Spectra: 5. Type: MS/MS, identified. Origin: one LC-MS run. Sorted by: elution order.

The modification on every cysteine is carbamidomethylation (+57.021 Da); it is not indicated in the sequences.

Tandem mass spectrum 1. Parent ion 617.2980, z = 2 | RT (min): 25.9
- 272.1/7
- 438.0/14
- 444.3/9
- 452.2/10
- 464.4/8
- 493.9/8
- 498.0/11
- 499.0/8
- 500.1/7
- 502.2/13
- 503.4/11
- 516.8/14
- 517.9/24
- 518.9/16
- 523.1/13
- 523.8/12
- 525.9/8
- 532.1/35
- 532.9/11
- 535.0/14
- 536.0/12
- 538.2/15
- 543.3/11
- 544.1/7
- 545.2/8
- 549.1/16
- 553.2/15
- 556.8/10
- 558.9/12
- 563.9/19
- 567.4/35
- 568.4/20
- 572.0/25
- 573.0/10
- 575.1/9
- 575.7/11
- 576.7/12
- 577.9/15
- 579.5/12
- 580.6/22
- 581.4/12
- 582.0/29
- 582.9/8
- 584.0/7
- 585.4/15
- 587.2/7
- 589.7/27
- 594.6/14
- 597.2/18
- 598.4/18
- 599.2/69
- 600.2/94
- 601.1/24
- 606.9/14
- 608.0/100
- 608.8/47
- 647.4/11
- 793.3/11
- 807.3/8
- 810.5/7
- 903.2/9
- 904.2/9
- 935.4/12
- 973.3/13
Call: GLQQCDSLANK
Confidence: highly likely, 95%
Mass error: -0.4 ppm
Share of listed intensity explained: 16%
Precursor neutral mass: 1232.581 Da
Assigned peaks:
- 272.1/7 ?
- 438.0/14 ?
- 444.3/9 ?
- 452.2/10 ?
- 464.4/8 ?
- 493.9/8 ?
- 498.0/11 ?
- 499.0/8 ?
- 500.1/7 ?
- 502.2/13 ?
- 503.4/11 ?
- 516.8/14 ?
- 517.9/24 ?
- 518.9/16 ?
- 523.1/13 ?
- 523.8/12 ?
- 525.9/8 ?
- 532.1/35 y5+
- 532.9/11 ?
- 535.0/14 ?
- 536.0/12 ?
- 538.2/15 ?
- 543.3/11 ?
- 544.1/7 ?
- 545.2/8 ?
- 549.1/16 ?
- 553.2/15 ?
- 556.8/10 ?
- 558.9/12 ?
- 563.9/19 ?
- 567.4/35 ?
- 568.4/20 ?
- 572.0/25 ?
- 573.0/10 ?
- 575.1/9 ?
- 575.7/11 ?
- 576.7/12 ?
- 577.9/15 ?
- 579.5/12 ?
- 580.6/22 ?
- 581.4/12 ?
- 582.0/29 ?
- 582.9/8 ?
- 584.0/7 ?
- 585.4/15 ?
- 587.2/7 b5+
- 589.7/27 ?
- 594.6/14 ?
- 597.2/18 ?
- 598.4/18 ?
- 599.2/69 ?
- 600.2/94 ?
- 601.1/24 ?
- 606.9/14 ?
- 608.0/100 precursor-H2O++
- 608.8/47 ?
- 647.4/11 y6+
- 793.3/11 ?
- 807.3/8 y7+
- 810.5/7 ?
- 903.2/9 ?
- 904.2/9 ?
- 935.4/12 y8+
- 973.3/13 b9+

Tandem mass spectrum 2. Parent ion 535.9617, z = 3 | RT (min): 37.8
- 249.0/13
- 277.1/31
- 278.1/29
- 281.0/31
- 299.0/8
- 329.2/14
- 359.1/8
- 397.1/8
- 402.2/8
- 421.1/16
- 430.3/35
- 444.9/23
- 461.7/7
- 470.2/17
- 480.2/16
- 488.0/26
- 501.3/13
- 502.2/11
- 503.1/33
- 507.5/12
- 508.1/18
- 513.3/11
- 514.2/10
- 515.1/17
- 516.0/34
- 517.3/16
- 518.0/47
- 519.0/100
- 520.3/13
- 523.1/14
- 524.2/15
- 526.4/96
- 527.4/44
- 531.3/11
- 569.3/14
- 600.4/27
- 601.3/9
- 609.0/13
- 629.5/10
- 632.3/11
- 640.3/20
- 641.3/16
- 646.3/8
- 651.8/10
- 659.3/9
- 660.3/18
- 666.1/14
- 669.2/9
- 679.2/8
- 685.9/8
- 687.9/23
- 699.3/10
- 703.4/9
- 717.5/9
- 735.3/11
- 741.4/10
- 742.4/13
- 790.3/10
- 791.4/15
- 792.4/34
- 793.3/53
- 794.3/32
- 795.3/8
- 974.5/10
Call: ALAHQPVSVAIEASGR
Confidence: highly likely, 90%
Mass error: -0.1 ppm
Share of listed intensity explained: 17%
Precursor neutral mass: 1604.863 Da
Assigned peaks:
- 249.0/13 ?
- 277.1/31 ?
- 278.1/29 ?
- 281.0/31 ?
- 299.0/8 ?
- 329.2/14 ?
- 359.1/8 b7++
- 397.1/8 ?
- 402.2/8 ?
- 421.1/16 ?
- 430.3/35 ?
- 444.9/23 ?
- 461.7/7 ?
- 470.2/17 ?
- 480.2/16 ?
- 488.0/26 b10++
- 501.3/13 ?
- 502.2/11 ?
- 503.1/33 ?
- 507.5/12 ?
- 508.1/18 ?
- 513.3/11 ?
- 514.2/10 ?
- 515.1/17 ?
- 516.0/34 ?
- 517.3/16 ?
- 518.0/47 ?
- 519.0/100 y5+
- 520.3/13 ?
- 523.1/14 ?
- 524.2/15 ?
- 526.4/96 ?
- 527.4/44 ?
- 531.3/11 ?
- 569.3/14 ?
- 600.4/27 ?
- 601.3/9 ?
- 609.0/13 b12++
- 629.5/10 ?
- 632.3/11 y6+
- 640.3/20 ?
- 641.3/16 ?
- 646.3/8 ?
- 651.8/10 ?
- 659.3/9 ?
- 660.3/18 ?
- 666.1/14 ?
- 669.2/9 ?
- 679.2/8 ?
- 685.9/8 ?
- 687.9/23 b14++
- 699.3/10 ?
- 703.4/9 y7+
- 717.5/9 b7+
- 735.3/11 ?
- 741.4/10 ?
- 742.4/13 ?
- 790.3/10 ?
- 791.4/15 ?
- 792.4/34 ?
- 793.3/53 ?
- 794.3/32 ?
- 795.3/8 ?
- 974.5/10 b10+

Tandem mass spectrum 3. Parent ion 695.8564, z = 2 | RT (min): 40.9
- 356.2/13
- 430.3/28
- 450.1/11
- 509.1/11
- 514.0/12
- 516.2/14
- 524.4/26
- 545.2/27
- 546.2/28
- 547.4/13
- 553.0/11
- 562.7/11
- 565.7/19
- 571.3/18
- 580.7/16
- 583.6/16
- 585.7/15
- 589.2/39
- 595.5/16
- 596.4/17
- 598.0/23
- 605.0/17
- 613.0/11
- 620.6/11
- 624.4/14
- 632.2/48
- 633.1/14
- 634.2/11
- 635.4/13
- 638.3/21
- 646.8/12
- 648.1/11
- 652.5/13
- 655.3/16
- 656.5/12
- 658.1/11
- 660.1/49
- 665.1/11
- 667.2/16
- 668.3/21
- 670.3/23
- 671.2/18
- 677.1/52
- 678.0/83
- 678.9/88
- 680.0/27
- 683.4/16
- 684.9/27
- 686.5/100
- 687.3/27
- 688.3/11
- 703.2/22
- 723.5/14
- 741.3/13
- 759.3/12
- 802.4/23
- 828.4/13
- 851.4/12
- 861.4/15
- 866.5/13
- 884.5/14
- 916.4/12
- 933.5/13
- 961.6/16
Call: STSSLLVASDPEGK
Confidence: highly likely, 90%
Mass error: -0.4 ppm
Share of listed intensity explained: 30%
Precursor neutral mass: 1389.698 Da
Assigned peaks:
- 356.2/13 ?
- 430.3/28 y4+
- 450.1/11 ?
- 509.1/11 ?
- 514.0/12 ?
- 516.2/14 ?
- 524.4/26 ?
- 545.2/27 y5+
- 546.2/28 ?
- 547.4/13 ?
- 553.0/11 ?
- 562.7/11 ?
- 565.7/19 ?
- 571.3/18 b6-H2O+
- 580.7/16 ?
- 583.6/16 ?
- 585.7/15 ?
- 589.2/39 b6+
- 595.5/16 ?
- 596.4/17 ?
- 598.0/23 ?
- 605.0/17 ?
- 613.0/11 ?
- 620.6/11 ?
- 624.4/14 ?
- 632.2/48 y6+
- 633.1/14 y6+ M+1
- 634.2/11 ?
- 635.4/13 ?
- 638.3/21 ?
- 646.8/12 ?
- 648.1/11 ?
- 652.5/13 y13++
- 655.3/16 ?
- 656.5/12 ?
- 658.1/11 ?
- 660.1/49 ?
- 665.1/11 ?
- 667.2/16 ?
- 668.3/21 ?
- 670.3/23 b7-H2O+
- 671.2/18 ?
- 677.1/52 ?
- 678.0/83 ?
- 678.9/88 ?
- 680.0/27 ?
- 683.4/16 ?
- 684.9/27 ?
- 686.5/100 precursor-H2O++
- 687.3/27 ?
- 688.3/11 ?
- 703.2/22 y7+
- 723.5/14 ?
- 741.3/13 b8-H2O+
- 759.3/12 b8+
- 802.4/23 y8+
- 828.4/13 b9-H2O+
- 851.4/12 ?
- 861.4/15 ?
- 866.5/13 ?
- 884.5/14 ?
- 916.4/12 ?
- 933.5/13 ?
- 961.6/16 b10+

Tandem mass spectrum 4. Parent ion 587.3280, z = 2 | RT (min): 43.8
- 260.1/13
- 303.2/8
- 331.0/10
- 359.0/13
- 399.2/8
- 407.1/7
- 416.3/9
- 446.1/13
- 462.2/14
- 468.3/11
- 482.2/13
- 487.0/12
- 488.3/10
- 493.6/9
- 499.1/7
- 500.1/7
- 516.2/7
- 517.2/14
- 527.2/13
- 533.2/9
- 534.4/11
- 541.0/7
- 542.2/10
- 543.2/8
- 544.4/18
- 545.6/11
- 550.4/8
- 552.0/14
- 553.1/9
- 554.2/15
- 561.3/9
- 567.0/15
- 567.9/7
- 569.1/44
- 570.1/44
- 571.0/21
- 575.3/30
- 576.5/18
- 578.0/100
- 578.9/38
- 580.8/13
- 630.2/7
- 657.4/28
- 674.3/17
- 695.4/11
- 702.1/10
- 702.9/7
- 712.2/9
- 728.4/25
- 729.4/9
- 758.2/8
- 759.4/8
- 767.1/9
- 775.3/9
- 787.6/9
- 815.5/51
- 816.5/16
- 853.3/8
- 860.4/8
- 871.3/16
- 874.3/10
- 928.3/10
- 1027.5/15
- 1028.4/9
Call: SGDVSALQIGVK
Confidence: almost certain, 99%
Mass error: +1.1 ppm
Share of listed intensity explained: 40%
Precursor neutral mass: 1172.641 Da
Assigned peaks:
- 260.1/13 b3+
- 303.2/8 y3+
- 331.0/10 ?
- 359.0/13 b4+
- 399.2/8 ?
- 407.1/7 ?
- 416.3/9 y4+
- 446.1/13 b5+
- 462.2/14 ?
- 468.3/11 ?
- 482.2/13 ?
- 487.0/12 ?
- 488.3/10 ?
- 493.6/9 ?
- 499.1/7 b6-H2O+
- 500.1/7 ?
- 516.2/7 ?
- 517.2/14 b6+
- 527.2/13 ?
- 533.2/9 ?
- 534.4/11 ?
- 541.0/7 ?
- 542.2/10 ?
- 543.2/8 ?
- 544.4/18 y5+
- 545.6/11 ?
- 550.4/8 ?
- 552.0/14 ?
- 553.1/9 ?
- 554.2/15 ?
- 561.3/9 ?
- 567.0/15 ?
- 567.9/7 ?
- 569.1/44 ?
- 570.1/44 ?
- 571.0/21 ?
- 575.3/30 ?
- 576.5/18 ?
- 578.0/100 precursor-H2O++
- 578.9/38 ?
- 580.8/13 ?
- 630.2/7 b7+
- 657.4/28 y6+
- 674.3/17 ?
- 695.4/11 ?
- 702.1/10 ?
- 702.9/7 ?
- 712.2/9 ?
- 728.4/25 y7+
- 729.4/9 y7+ M+1
- 758.2/8 ?
- 759.4/8 ?
- 767.1/9 ?
- 775.3/9 ?
- 787.6/9 ?
- 815.5/51 y8+
- 816.5/16 y8+ M+1
- 853.3/8 b9-H2O+
- 860.4/8 ?
- 871.3/16 b9+
- 874.3/10 ?
- 928.3/10 b10+
- 1027.5/15 b11+
- 1028.4/9 b11+ M+1

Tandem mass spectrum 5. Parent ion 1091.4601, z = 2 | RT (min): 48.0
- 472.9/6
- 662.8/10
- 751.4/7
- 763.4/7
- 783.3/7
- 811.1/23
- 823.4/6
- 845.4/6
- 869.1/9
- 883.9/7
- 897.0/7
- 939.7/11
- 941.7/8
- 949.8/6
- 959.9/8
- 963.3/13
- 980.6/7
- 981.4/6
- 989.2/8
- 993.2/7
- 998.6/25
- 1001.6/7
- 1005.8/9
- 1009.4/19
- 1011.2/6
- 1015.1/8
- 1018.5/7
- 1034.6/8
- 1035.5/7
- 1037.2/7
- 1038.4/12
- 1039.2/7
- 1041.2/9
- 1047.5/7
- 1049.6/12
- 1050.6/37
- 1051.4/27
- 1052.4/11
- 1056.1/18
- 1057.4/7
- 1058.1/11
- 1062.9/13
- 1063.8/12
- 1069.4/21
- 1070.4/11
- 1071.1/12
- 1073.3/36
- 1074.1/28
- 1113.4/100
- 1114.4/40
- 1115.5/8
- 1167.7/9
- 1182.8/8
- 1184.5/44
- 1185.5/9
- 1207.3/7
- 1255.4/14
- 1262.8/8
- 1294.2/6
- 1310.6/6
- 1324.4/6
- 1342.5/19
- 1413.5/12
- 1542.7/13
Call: YGGNTFEASAAPSGSSFSECR
Confidence: highly likely, 90%
Mass error: -0.6 ppm
Share of listed intensity explained: 39%
Precursor neutral mass: 2180.906 Da
Assigned peaks:
- 472.9/6 ?
- 662.8/10 ?
- 751.4/7 b7-H2O+
- 763.4/7 ?
- 783.3/7 ?
- 811.1/23 ?
- 823.4/6 b8-NH3+
- 845.4/6 y16++
- 869.1/9 ?
- 883.9/7 ?
- 897.0/7 ?
- 939.7/11 ?
- 941.7/8 ?
- 949.8/6 ?
- 959.9/8 ?
- 963.3/13 ?
- 980.6/7 ?
- 981.4/6 ?
- 989.2/8 ?
- 993.2/7 ?
- 998.6/25 b10+
- 1001.6/7 ?
- 1005.8/9 ?
- 1009.4/19 ?
- 1011.2/6 ?
- 1015.1/8 ?
- 1018.5/7 ?
- 1034.6/8 ?
- 1035.5/7 ?
- 1037.2/7 ?
- 1038.4/12 ?
- 1039.2/7 ?
- 1041.2/9 ?
- 1047.5/7 ?
- 1049.6/12 ?
- 1050.6/37 ?
- 1051.4/27 ?
- 1052.4/11 ?
- 1056.1/18 ?
- 1057.4/7 ?
- 1058.1/11 ?
- 1062.9/13 ?
- 1063.8/12 ?
- 1069.4/21 b11+
- 1070.4/11 b11+ M+1
- 1071.1/12 ?
- 1073.3/36 ?
- 1074.1/28 ?
- 1113.4/100 y10+
- 1114.4/40 y10+ M+1
- 1115.5/8 ?
- 1167.7/9 ?
- 1182.8/8 ?
- 1184.5/44 y11+
- 1185.5/9 y11+ M+1
- 1207.3/7 ?
- 1255.4/14 y12+
- 1262.8/8 ?
- 1294.2/6 ?
- 1310.6/6 b14+
- 1324.4/6 y13-H2O+
- 1342.5/19 y13+
- 1413.5/12 y14+
- 1542.7/13 y15+

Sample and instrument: Proteins were cut into peptides with trypsin. MS/MS fragmentation: CID. Low-resolution MS/MS; allow 0.5 m/z on fragment masses.